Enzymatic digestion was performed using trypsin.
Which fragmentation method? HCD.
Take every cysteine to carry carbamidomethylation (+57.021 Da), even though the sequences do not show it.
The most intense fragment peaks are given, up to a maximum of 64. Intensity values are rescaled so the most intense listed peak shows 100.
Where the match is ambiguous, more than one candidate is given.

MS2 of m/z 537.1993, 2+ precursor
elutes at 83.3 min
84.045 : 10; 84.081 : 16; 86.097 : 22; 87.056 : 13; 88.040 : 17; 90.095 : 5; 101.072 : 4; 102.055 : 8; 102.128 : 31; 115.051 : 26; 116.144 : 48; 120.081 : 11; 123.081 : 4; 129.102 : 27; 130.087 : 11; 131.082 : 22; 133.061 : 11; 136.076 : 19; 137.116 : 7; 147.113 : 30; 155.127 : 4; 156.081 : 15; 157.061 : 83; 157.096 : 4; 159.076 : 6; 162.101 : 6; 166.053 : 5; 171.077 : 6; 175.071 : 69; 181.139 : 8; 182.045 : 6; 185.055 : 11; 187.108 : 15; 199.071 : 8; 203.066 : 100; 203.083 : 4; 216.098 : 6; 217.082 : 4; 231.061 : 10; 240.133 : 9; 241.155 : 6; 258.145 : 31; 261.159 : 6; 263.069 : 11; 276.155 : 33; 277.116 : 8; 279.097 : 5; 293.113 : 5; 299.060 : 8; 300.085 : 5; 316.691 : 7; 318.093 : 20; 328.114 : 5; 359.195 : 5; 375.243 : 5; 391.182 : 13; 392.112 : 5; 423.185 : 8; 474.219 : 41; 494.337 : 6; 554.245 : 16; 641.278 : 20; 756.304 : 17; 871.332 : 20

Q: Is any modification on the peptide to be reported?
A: Yes, the peptide has deamidation on N4.

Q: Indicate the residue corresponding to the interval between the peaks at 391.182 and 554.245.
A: The peaks are 163.063 apart, matching tyrosine (Y) with residue mass 163.063.

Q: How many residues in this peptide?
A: The peptide is 9 residues long.

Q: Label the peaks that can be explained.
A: Imm-E-H2O 84.045; Imm-K-NH3 84.081; Imm-D 88.040; Imm-E 102.055; y1-H2O 129.102; y1-NH3 130.087; Imm-Y 136.076; y1 147.113; a2 175.071; b2-H2O 185.055; b2 203.066; int(DD) 231.061; y2-H2O 258.145; y2 276.155; int(YD) 279.097; b3-H2O 300.085; b3 318.093; y3 391.182; y4 554.245; y5 641.278; y6 756.304; y7 871.332

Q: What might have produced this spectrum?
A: SDDN[Deamidated]SYDEK [high, 99%]

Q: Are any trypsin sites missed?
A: There are none.

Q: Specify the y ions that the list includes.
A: y1, y2, y3, y4, y5, y6 and y7.

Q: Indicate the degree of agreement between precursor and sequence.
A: Expected m/z 537.1989; deviation +0.7 ppm.